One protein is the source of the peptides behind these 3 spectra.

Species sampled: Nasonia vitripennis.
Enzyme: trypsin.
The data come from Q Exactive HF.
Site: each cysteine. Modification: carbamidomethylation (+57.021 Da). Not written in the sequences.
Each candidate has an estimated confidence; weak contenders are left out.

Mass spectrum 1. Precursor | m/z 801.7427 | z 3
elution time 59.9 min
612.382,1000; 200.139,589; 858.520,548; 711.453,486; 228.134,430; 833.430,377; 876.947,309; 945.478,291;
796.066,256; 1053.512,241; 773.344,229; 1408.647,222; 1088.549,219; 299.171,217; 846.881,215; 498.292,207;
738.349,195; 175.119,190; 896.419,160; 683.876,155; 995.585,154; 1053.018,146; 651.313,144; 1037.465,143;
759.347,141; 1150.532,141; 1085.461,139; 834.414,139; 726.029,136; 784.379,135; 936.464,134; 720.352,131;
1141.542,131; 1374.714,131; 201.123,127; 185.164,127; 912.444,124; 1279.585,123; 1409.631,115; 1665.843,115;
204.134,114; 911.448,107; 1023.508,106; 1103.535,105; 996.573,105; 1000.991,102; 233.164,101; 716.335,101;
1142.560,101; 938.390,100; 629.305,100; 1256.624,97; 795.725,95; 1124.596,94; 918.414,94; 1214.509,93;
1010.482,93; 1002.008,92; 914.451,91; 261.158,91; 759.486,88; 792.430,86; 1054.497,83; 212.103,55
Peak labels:
175.119: y1
612.382: y5
711.453: y6
858.520: y7
995.585: y8
498.292: y8^2+
683.876: y11^2+
1665.843: y14
833.430: y14^2+
876.947: y15^2+
945.478: y16^2+
1053.018: y18^2+
1088.549: y19^2+
726.029: y19^3+
228.134: b2
299.171: b3
651.313: b6
738.349: b7
1037.465: b10
1150.532: b11
1279.585: b12
1408.647: b13
773.344: b14^2+
846.881: b15^2+
896.419: b16^2+
936.464: y16-H2O^2+
1000.991: y17-NH3^2+
720.352: b7-H2O
200.139: a2
795.725: precursor-H2O^3+
796.066: precursor-NH3^3+
1053.512: y18^2+ isotope
Putative IDs:
* NIASQHSPSDLEEHFVPLVQR | very strong, 99%

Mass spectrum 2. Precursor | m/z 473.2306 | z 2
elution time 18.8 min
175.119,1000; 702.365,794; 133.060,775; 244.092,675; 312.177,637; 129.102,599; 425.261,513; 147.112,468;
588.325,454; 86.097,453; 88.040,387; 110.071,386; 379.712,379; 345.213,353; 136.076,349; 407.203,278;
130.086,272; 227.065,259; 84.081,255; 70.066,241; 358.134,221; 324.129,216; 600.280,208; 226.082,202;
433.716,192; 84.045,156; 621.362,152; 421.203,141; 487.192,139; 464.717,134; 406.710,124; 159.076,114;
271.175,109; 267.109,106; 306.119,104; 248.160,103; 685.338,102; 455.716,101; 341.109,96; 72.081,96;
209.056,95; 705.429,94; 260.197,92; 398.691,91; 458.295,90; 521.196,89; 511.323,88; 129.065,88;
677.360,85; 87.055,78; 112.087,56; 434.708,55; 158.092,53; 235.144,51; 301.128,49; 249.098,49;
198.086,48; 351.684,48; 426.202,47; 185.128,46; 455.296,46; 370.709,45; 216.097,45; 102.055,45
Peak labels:
175.119: y1
312.177: y2
425.261: y3
588.325: y4
702.365: y5
351.684: y5^2+
244.092: b2
358.134: b3
521.196: b4
158.092: y1-NH3
685.338: y5-NH3
407.203: y6-NH3^2+
226.082: b2-H2O
227.065: b2-NH3
341.109: b3-NH3
88.040: a1
216.097: a2
464.717: precursor-NH3^2+
84.045: imm(Q-NH3)
86.097: imm(L/I)
87.055: imm(N)
110.071: imm(H)
112.087: imm(R-NH3)
136.076: imm(Y)
Putative IDs:
* DQNYLHR | very strong, 99%

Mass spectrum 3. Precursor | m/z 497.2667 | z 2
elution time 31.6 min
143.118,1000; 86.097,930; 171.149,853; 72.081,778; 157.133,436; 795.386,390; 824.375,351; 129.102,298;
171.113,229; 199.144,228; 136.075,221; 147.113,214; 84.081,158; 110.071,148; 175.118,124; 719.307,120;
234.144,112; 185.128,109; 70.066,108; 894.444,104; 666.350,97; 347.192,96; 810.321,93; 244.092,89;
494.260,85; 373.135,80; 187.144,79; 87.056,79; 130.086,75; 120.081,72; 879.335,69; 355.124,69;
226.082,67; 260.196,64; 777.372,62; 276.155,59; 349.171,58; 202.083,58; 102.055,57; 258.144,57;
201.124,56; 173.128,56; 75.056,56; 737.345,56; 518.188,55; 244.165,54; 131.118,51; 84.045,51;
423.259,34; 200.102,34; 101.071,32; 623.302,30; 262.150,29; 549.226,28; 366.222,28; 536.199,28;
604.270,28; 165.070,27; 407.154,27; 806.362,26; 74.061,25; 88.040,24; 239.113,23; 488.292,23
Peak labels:
147.113: y1
260.196: y2
423.259: y3
666.350: y5
795.386: y6
894.444: y7
199.144: b2
129.102: y1-H2O
130.086: y1-NH3
777.372: y6-H2O
171.149: a2
226.082: internal EN-H2O
244.092: internal EN
355.124: internal ENE-H2O
373.135: internal ENE
407.154: internal NEY
536.199: internal ENEY
72.081: imm(V)
84.045: imm(E-H2O)
84.081: imm(K-NH3)
86.097: imm(L/I)
87.056: imm(N)
102.055: imm(E)
136.075: imm(Y)
Putative IDs:
* VVENEYLK | very strong, 99%
Likely also present: GISNEFAEK (2+), giving b2 171.113, b3 258.144, y2 276.155, y3 347.192, y4 494.260, y5 623.302, y6 737.345, y7 824.375

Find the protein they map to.
Protein phosphatase PP2A regulatory subunit A (100117468, A0A7M7T7M8).

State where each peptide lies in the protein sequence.
NIASQHSPSDLEEHFVPLVQR (116-136), VVENEYLK (197-204), DQNYLHR (494-500).

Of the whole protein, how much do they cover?
Covered residues: 36/590 (6%).